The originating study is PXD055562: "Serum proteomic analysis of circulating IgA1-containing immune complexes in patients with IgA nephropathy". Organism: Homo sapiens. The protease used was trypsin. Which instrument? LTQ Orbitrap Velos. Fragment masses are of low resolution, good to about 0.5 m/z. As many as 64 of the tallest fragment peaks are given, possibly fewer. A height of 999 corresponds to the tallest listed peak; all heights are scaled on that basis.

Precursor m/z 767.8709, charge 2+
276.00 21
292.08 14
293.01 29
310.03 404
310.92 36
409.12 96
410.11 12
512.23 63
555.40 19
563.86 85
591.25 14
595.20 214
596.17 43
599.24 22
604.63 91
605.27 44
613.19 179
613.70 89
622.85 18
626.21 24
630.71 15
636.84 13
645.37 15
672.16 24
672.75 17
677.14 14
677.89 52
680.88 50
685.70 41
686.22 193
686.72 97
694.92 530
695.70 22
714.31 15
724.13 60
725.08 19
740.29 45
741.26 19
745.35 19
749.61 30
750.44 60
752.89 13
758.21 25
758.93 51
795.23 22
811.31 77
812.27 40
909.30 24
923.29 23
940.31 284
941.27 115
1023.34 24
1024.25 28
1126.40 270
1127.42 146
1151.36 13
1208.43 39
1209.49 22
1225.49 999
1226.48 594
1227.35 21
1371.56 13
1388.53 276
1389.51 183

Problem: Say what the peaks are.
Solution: y2 at 310.03; y3 at 409.12; y4 at 595.20; y5 at 724.13; y6 at 795.23; y7 at 909.30; y8 at 1023.34; b4 at 512.23; b5 at 626.21; b6 at 740.29; b7 at 811.31; b8 at 940.31; b9 at 1126.40; b9 2+ at 563.86; b10 at 1225.49; b10 2+ at 613.19; b11 at 1388.53; b11 2+ at 694.92; y2-NH3 at 293.01; b8-NH3 at 923.29; b10-NH3 at 1208.43; b11-NH3 at 1371.56; precursor-H2O 2+ at 758.93; y3 isotope at 410.11; y4 isotope at 596.17; y5 isotope at 725.08; b6 isotope at 741.26; b7 isotope at 812.27; b8 isotope at 941.27; b9 isotope at 1127.42; b10-NH3 isotope at 1209.49; b10 isotope at 1226.48; b11 isotope at 1389.51

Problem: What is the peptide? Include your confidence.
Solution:
* RNLQNNAEWVYQ, 0.99

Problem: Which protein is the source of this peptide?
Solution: Apolipoprotein B-100 (APOB, P04114), residues 4106 to 4117.

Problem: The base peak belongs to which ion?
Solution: m/z: 1225.49 | Ion: b10 | Description: the first 10 residues (RNLQNNAEWV), charge 1+